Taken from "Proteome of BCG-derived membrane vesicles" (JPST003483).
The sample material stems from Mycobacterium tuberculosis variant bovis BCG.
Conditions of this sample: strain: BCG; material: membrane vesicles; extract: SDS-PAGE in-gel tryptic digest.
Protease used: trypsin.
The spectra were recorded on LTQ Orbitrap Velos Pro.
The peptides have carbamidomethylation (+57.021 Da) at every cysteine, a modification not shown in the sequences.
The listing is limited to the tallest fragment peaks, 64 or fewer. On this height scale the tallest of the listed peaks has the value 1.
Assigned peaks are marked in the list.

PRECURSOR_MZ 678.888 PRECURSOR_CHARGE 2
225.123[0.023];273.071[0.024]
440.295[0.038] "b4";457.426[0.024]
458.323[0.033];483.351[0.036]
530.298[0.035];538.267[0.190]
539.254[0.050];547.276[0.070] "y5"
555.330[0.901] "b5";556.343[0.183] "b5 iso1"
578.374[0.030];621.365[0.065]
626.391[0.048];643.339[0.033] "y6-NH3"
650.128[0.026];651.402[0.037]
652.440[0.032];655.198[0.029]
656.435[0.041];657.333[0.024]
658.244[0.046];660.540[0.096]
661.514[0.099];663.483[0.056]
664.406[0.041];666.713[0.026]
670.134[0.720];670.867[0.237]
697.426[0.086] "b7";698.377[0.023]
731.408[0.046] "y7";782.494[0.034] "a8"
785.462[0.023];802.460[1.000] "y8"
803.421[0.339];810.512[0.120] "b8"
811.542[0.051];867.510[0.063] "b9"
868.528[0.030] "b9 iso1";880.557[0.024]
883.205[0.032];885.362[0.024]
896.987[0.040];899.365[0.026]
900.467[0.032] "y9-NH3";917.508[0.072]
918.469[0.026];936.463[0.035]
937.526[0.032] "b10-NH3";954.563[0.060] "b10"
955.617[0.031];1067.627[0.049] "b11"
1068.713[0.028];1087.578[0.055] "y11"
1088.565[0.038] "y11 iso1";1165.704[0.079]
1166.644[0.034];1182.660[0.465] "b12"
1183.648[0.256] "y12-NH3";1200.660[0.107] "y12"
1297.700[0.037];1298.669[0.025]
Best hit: RLGLDAALGSIDR
ID confidence: 99%
Share of listed intensity explained: 55%
Bonds covered: 11 of 12
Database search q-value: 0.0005
Precursor neutral mass: 1355.761 Da
Residues whose order the peaks leave open: G3-L4